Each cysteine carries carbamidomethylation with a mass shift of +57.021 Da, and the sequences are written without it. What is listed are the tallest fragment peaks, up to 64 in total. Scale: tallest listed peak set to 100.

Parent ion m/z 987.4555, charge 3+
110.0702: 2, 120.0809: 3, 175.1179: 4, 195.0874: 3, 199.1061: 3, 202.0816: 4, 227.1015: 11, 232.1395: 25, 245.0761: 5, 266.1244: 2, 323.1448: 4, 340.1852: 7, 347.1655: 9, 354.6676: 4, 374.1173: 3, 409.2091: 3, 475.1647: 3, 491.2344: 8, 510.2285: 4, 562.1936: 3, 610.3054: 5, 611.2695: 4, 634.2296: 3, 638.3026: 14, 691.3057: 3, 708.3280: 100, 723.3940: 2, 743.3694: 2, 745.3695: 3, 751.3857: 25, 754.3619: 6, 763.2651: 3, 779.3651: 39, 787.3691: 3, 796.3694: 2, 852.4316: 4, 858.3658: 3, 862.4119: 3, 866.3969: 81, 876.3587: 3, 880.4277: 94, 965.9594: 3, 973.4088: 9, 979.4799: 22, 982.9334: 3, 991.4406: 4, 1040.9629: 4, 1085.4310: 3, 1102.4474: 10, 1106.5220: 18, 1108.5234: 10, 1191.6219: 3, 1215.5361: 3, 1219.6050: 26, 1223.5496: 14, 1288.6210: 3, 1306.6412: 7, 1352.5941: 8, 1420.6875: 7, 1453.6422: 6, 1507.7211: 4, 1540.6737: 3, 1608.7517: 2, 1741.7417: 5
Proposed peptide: HGAGPAFLEPEISNSTEDEISAPTYDGR (secure)
Molecular formula: C127H190N34O48
Monoisotopic mass: 2959.3472 Da
Intensity explained: 92%
Source protein: Ubiquitin-like modifier-activating enzyme ATG7 (AXG93_3384s1700, A0A176WHR8)
Position in protein: 491-518
Taxon: Marchantia polymorpha
Residues whose order the peaks leave open: H1-G2, P5-A6, P10-E11
Annotated peaks:
708.3280  y6
880.4277  b9
866.3969  y8
779.3651  y7
1219.6050  b12
751.3857  b8
232.1395  y2
979.4799  y9
1106.5220  b11
638.3026  b7
1223.5496  y11
227.1015  internal EP
1108.5234  y10
347.1655  y3
491.2344  b6
1352.5941  y12
1306.6412  b13
340.1852  internal LEP
1420.6875  b14
754.3619  b15(2+)
1453.6422  y13
245.0761  internal ED
610.3054  b12(2+)
1741.7417  y16
852.4316  a9
354.6676  y6(2+)
991.4406  b19(2+)
510.2285  y4
1507.7211  b15
175.1179  y1
1040.9629  y19(2+)
202.0816  internal SN
323.1448  b4
611.2695  y5
199.1061  internal PT
374.1173  internal EDE
1540.6737  y14
195.0874  b2
862.4119  b9-H2O
1288.6210  b13-H2O
691.3057  y6-NH3
982.9334  b19-NH3(2+)
120.0809  immonium F
475.1647  internal TEDE
266.1244  b3
1608.7517  b16
723.3940  a8
796.3694  b16-NH3(2+)
110.0702  immonium H

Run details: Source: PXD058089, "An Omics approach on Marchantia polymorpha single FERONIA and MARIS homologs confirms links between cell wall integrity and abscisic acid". The sample originates from Marchantia polymorpha. Sample details: run type: fraction series; material: thallus with rhizoids; pooled conditions: Tak-1, Tak-2, Mpfer-1, Mpmri-1; extract: strong cation exchange fractionation; fraction: SCX fraction 8. Digestion was done with trypsin. How were the spectra acquired? On Q Exactive Plus, using HCD.